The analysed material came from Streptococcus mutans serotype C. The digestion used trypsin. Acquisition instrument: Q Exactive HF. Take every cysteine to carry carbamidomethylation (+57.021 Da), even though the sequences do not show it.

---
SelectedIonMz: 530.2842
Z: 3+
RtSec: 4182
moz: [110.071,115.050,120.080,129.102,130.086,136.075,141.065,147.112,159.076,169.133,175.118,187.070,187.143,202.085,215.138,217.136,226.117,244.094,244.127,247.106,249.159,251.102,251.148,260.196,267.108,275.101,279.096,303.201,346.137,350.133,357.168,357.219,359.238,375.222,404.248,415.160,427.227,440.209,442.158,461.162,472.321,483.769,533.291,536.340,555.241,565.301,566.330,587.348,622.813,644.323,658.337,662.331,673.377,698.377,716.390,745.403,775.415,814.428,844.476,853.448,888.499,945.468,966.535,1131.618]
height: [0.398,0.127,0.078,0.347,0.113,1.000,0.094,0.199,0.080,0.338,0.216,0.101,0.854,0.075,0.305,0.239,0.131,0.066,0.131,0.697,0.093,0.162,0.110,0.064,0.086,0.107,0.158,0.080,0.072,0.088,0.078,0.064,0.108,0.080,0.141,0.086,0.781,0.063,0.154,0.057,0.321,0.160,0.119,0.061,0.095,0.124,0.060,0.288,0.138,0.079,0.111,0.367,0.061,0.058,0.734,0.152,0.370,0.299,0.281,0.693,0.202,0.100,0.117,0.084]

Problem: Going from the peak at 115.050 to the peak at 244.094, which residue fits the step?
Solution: Gap 129.044: glutamate (E), residue mass 129.043.

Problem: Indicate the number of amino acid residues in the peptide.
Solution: 15 residues.

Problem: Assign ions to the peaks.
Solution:
- b2, 115.050
- y1-H2O, 129.102
- y1-NH3, 130.086
- y1, 147.112
- b3, 244.094
- y3, 303.201
- y4, 404.248
- b5-H2O, 440.209
- y5, 533.291
- b6-H2O, 555.241
- y6-H2O, 644.323
- y6, 662.331
- y12++, 673.377
- y7, 775.415
- b8, 814.428
- y8, 888.499
- y10, 1131.618

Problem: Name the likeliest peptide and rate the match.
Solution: GGETIDKIIEETGVK (99%)

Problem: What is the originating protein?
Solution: Polyribonucleotide nucleotidyltransferase (pnp, Q8DWB2), residues 575 to 589.

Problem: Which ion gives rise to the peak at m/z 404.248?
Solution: The peak at m/z 404.248 comes from y4, that is, the last 4 residues (TGVK), charge 1+.

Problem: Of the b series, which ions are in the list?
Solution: b2, b3 and b8.

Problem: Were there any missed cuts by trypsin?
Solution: Missed cleavage count: 1; located after K7.